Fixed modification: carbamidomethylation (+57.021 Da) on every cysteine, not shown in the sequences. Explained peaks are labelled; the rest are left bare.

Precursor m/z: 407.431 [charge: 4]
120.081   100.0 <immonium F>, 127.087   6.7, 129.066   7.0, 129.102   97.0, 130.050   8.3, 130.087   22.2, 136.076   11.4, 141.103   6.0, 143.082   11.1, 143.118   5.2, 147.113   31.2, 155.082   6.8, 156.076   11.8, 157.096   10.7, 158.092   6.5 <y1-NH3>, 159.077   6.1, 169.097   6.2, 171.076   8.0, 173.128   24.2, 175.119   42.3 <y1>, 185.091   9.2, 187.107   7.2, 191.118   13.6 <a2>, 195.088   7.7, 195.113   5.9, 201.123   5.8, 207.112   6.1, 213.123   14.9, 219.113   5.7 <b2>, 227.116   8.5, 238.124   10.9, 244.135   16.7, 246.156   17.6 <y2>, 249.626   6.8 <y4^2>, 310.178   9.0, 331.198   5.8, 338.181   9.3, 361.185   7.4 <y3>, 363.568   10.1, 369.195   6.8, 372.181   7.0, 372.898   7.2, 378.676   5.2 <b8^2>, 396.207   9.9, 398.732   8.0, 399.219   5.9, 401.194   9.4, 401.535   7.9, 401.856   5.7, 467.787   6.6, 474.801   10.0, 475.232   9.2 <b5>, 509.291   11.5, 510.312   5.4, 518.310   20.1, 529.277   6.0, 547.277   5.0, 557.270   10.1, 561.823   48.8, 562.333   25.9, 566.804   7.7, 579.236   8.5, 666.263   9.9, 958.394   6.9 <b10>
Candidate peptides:
1. FAAGQGHSDSGNHDAR (confidence 99%)
Modifications: none | Chemical formula: C65H95N25O25 | Calculated monoisotopic mass: 1625.6931 Da | Intensity explained: 25% | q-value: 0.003 | Precursor neutral mass: 1625.695 Da | Specificity: one end was not made by the enzyme | Residues the ladder does not order: F1-A2, A3-Q5, G6-S8, D9-S10, G11-N12

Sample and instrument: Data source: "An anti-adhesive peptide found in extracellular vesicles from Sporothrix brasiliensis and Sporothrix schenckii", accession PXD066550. Organism of origin: Sporothrix sp. Cleaved with trypsin. Mass spectrometer: Orbitrap Exploris 480. Fragmentation method: HCD.